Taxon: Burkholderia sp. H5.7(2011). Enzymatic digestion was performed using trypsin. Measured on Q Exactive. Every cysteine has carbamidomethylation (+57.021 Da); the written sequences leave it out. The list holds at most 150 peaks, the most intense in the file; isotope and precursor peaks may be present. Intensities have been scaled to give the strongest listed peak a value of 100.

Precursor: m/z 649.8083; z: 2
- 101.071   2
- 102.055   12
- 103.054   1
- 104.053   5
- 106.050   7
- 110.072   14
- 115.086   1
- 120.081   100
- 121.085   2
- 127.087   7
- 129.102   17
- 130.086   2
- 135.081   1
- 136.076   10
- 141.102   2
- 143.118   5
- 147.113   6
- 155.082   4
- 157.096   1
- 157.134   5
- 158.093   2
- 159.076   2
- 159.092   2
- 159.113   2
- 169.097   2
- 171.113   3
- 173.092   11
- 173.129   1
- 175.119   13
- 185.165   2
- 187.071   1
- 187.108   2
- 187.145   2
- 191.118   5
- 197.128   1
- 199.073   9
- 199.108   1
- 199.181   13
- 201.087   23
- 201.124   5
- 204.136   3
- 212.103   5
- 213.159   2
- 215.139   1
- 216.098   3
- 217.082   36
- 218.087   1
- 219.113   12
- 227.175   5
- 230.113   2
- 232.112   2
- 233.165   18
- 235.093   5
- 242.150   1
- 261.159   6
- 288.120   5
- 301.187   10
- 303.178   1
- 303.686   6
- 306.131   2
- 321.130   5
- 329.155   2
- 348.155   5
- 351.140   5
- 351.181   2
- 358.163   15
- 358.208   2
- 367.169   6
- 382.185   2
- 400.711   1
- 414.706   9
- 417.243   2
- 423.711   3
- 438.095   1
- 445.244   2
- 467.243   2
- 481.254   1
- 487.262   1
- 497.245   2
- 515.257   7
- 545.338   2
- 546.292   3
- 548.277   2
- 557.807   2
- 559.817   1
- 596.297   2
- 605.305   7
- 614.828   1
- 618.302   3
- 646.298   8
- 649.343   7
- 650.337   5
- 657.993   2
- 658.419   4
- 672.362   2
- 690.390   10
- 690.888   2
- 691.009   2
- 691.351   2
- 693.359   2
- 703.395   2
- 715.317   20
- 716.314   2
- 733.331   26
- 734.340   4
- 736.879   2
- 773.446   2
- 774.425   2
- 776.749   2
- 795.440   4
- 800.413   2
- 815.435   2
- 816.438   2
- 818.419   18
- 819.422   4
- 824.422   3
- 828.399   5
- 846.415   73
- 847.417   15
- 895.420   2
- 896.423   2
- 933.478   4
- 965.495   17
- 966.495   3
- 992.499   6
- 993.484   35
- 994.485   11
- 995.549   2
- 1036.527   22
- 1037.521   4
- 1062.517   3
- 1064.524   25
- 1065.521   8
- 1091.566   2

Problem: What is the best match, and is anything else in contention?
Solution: RGDSVMSLFAES
Match confidence: 99%
Also possible: none

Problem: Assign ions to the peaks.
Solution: 102.06 = imm E | 104.05 = imm M | 106.05 = y1 | 120.08 = imm F | 121.09 = imm F isotope | 159.11 = int. SV-CO | 169.10 = int. SV-H2O | 173.09 = int. AE-CO | 173.13 = int. SL-CO | 187.11 = int. SV | 191.12 = int. FA-CO | 201.09 = int. AE | 201.12 = int. SL | 217.08 = y2-H2O | 218.09 = y2-H2O isotope | 219.11 = int. FA | 235.09 = y2 | 288.12 = y3-H2O | 306.13 = y3 | 329.16 = b3 | 348.16 = int. FAE | 358.16 = b7-H2O²⁺ | 367.17 = b7²⁺ | 414.71 = b8-H2O²⁺ | 423.71 = b8²⁺ | 487.26 = a5 | 497.25 = b9²⁺ | 515.26 = b5 | 548.28 = y5-H2O | 618.30 = a6 | 646.30 = b6 | 715.32 = b7-H2O | 716.31 = b7-H2O isotope | 733.33 = b7 | 734.34 = b7 isotope | 818.42 = a8 | 819.42 = a8 isotope | 828.40 = b8-H2O | 846.42 = b8 | 847.42 = b8 isotope | 965.50 = a9 | 966.50 = a9 isotope | 993.48 = b9 | 994.49 = b9 isotope | 1036.53 = a10 | 1064.52 = b10 | 1065.52 = b10 isotope
Probable co-eluting peptide: FLSQPFHVAEVFTGSPGK [z=3] - 147.11 = y1 | 204.14 = y2 | 261.16 = b2 | 301.19 = y3 | 445.24 = y5 | 546.29 = y6 | 693.36 = y7 | 992.50 = y10